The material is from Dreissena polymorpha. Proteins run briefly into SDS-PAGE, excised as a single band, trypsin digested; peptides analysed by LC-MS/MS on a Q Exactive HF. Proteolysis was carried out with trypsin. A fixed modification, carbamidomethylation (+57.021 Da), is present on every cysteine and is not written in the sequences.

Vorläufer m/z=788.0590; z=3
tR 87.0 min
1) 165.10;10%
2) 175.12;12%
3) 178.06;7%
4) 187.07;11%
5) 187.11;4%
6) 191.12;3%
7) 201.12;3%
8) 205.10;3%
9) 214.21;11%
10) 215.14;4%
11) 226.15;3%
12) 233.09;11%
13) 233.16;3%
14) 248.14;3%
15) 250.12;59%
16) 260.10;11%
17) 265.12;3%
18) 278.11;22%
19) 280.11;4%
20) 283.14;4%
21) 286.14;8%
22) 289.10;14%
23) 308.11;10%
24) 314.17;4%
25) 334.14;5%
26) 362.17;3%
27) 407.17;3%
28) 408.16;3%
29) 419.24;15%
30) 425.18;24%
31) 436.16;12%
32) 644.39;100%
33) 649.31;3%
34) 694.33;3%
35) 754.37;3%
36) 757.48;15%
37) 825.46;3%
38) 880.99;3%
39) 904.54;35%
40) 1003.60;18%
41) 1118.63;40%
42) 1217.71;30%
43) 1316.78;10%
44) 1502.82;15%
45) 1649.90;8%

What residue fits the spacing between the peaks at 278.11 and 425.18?
Between the peaks lies a gap of 147.07, matching phenylalanine (F), for which the residue mass is 147.07.

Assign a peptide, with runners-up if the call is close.
NYFCQFGEVVDVFIPKPFR, 99%

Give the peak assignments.
175.12: y_1, 187.07: internal GE, 205.10: internal FG, 226.15: internal PK, 250.12: a_2, 260.10: b_2-H2O, 278.11: b_2, 280.11: internal FC-CO, 286.14: internal GEV, 289.10: internal CQ, 308.11: internal FC, 314.17: internal VVD, 334.14: internal FGE, 362.17: internal DVF, 407.17: b_3-H2O, 408.16: b_3-NH3, 419.24: y_3, 425.18: b_3, 436.16: internal FCQ, 644.39: y_5, 757.48: y_6, 825.46: y_14²⁺, 904.54: y_7, 1003.60: y_8, 1118.63: y_9, 1217.71: y_10, 1316.78: y_11, 1502.82: y_13, 1649.90: y_14

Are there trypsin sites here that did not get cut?
Missed cleavages: none.

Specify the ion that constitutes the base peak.
That peak, m/z 644.39, is y_5: the last 5 residues (PKPFR), charge 1+.

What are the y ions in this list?
y1, y3, y5, y6, y7, y8, y9, y10, y11, y13 and y14.